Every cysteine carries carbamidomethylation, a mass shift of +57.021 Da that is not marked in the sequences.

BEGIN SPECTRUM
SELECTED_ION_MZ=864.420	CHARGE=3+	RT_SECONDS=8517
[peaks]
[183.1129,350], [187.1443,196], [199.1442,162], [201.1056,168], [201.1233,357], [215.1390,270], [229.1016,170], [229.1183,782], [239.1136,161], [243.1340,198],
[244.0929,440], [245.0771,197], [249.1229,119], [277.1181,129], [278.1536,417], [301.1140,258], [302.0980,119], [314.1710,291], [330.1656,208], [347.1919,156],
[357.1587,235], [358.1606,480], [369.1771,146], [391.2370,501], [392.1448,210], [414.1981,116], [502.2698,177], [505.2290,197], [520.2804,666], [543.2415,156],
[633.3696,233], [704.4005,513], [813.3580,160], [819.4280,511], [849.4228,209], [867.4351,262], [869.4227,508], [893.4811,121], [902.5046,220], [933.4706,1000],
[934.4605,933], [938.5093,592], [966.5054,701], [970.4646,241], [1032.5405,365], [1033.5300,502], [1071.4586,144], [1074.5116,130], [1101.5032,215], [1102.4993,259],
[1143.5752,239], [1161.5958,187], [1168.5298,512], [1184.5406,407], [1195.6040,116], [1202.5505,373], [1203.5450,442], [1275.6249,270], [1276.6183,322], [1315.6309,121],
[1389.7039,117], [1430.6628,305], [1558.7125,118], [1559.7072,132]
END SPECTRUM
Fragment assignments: y2 (278.1536), y3 (391.2370), y4 (520.2804), y5 (633.3696), y6 (704.4005), y7 (819.4280), y8 (933.4706), y9 (1032.5405), y11 (1275.6249), b2 (229.1183), b3 (358.1606), b4 (505.2290), b8 (970.4646), b9 (1101.5032), b10 (1202.5505), b11 (1315.6309), b12 (1430.6628), b13 (1558.7125), y4-H2O (502.2698), y10-NH3 (1143.5752), b10-H2O (1184.5406), a2 (201.1233), a3 (330.1656), IT-CO internal (187.1443), IT internal (215.1390), TH internal (239.1136), IE internal (243.1340), DQ internal (244.0929), DE internal (245.0771), EF-CO internal (249.1229), EF internal (277.1181), NDA internal (301.1140), AIE internal (314.1710), DEF internal (392.1448), NDAI internal (414.1981), b9 M+1 (1102.4993), b10 M+1 (1203.5450), y11 M+1 (1276.6183), b13 M+1 (1559.7072)
Best match: LDEFITHNMTLDQVNDAIELMK at M+1
Match probability: 90%
Modified residues: none | Molecular formula: C112H180N28O38S2 | Calculated mass: 2589.2455 Da | Matched intensity: 64% | Cleavages seen: 16 of 21 | Precursor neutral mass: 2590.238 Da (M+1 peak)

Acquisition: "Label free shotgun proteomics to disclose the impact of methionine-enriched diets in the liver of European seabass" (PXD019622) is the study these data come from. Sample source (organism): Dicentrarchus labrax. Sample conditions: material: liver; time: 85 days of feeding. Peptides were produced with trypsin as the protease. For these measurements the instrument was Q Exactive.